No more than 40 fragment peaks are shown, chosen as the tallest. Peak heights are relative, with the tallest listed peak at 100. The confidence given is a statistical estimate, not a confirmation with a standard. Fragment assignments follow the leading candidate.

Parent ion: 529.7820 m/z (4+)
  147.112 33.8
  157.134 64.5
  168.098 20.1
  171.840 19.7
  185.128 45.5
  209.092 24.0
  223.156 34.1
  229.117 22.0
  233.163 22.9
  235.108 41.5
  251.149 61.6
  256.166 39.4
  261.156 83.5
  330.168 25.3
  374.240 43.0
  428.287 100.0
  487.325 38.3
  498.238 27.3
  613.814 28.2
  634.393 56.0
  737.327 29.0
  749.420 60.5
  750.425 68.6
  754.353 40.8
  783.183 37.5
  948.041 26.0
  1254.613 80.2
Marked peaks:
147.112	y1
261.156	y2
374.240	y3
487.325	y4
634.393	y5
749.420	y6
251.149	b2
737.327	b6
1254.613	b10
498.238	b8-NH3²⁺
223.156	a2
229.117	int. ID
Sequences that fit:
- HLNEDQKFELIDFLINK (0.99)
Formula: C97H150N24O29; Calculated monoisotopic mass: 2115.1001 Da; Precursor mass error: -0.5 ppm; Explained intensity: 49%; Bonds covered: 9 of 16

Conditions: In terms of species, the sample is from Flavobacterium johnsoniae. Cleaved with trypsin. Measurements were performed with Q Exactive Plus as the instrument. Fragments with a clear isotope pattern were recalculated as singly charged ions.